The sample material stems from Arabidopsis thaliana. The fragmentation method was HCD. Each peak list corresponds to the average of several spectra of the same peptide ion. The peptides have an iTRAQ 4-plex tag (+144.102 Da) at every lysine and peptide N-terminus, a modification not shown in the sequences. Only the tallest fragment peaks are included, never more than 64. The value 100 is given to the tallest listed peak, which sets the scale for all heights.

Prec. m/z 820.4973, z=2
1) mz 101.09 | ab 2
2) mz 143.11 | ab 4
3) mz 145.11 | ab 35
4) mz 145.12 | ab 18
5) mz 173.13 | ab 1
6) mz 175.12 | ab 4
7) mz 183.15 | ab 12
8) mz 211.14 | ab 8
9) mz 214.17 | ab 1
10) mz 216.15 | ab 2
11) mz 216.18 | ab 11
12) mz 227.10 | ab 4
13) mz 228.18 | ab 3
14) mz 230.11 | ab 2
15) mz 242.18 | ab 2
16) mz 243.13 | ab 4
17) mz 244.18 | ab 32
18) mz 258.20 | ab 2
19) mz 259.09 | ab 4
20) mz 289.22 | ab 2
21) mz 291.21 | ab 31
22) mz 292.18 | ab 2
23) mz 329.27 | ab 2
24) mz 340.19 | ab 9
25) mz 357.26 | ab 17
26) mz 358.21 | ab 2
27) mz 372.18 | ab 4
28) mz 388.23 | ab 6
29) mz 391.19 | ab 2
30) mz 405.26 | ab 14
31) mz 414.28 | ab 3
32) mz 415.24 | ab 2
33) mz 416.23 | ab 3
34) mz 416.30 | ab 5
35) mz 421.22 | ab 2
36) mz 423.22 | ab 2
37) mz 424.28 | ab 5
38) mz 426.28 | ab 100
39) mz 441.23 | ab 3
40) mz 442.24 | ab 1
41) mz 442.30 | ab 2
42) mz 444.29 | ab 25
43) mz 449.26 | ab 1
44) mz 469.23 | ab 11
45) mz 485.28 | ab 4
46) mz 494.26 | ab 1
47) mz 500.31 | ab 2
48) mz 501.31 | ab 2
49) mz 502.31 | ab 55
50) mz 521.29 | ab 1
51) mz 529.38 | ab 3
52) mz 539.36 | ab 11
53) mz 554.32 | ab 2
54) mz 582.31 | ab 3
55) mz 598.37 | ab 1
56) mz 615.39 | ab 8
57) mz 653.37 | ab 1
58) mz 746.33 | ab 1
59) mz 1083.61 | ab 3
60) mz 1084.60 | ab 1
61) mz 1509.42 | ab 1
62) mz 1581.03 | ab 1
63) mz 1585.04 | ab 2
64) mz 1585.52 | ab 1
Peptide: VISIPLEELPNK
Posterior probability: 99%
Theoretical neutral mass: 1638.9800 Da
Explained intensity: 81%
Protein: Calcium sensing receptor, chloroplastic (CAS, Q9FN48)
Taxon: Arabidopsis thaliana
Stretches of unproven order: P5-E8
Marked peaks: 145.11 (cleaved tag), 183.15 (int. IP-CO), 211.14 (int. IP), 216.18 (a1+), 243.13 (int. LE), 244.18 (b1+), 259.09 (int. EE), 291.21 (y1+), 329.27 (a2+), 340.19 (int. PLE), 357.26 (b2+), 372.18 (int. LEE), 388.23 (y2-NH3+), 405.26 (y2+), 416.30 (a3+), 426.28 (b3-H2O+), 444.29 (b3+), 469.23 (int. PLEE), 485.28 (y3-NH3+), 502.31 (y3+), 539.36 (b4-H2O+), 582.31 (int. PLEEL), 598.37 (y4-NH3+), 615.39 (y4+), 1083.61 (y8+), 1084.60 (y8+ isotope)